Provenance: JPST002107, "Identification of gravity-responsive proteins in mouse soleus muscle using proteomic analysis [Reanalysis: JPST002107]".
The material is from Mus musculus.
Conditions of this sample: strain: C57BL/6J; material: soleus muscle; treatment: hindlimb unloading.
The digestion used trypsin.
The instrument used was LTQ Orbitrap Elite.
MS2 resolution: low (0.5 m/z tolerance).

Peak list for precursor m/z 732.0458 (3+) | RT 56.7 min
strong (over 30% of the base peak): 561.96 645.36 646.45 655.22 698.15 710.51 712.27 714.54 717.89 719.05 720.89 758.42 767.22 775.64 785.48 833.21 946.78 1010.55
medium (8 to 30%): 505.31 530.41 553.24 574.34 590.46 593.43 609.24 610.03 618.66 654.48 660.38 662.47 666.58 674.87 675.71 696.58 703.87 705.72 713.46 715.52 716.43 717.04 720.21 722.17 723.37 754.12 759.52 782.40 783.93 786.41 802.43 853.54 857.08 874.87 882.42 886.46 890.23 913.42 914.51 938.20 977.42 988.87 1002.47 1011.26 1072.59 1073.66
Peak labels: b6 (710.51), b13^2 (719.05), b14^2 (775.64), y5 (645.36), b17^2 (946.78), b10^2 (561.96), b15^2 (833.21), y6 (758.42), b18^2 (1010.55), b12^2 (655.22), y5 M+1 (646.45), y9 (1072.59), y10^2 (593.43), b16^2 (890.23), b11^2 (590.46), y4 (530.41), y7 (886.46), b9^2 (505.31), y6 M+1 (759.52), y9 M+1 (1073.66)
Possible peptides:
- K[Carbamyl]KHADSVAELGEQIDNLQR, probability 0.45
- KK[Carbamyl]HADSVAELGEQIDNLQR, probability 0.20
- [Carbamyl]-KKHADSVAELGEQIDNLQR, probability 0.15
- anything else, probability 0.20
The fragments leave the site open.
Measured neutral mass: 2193.116 Da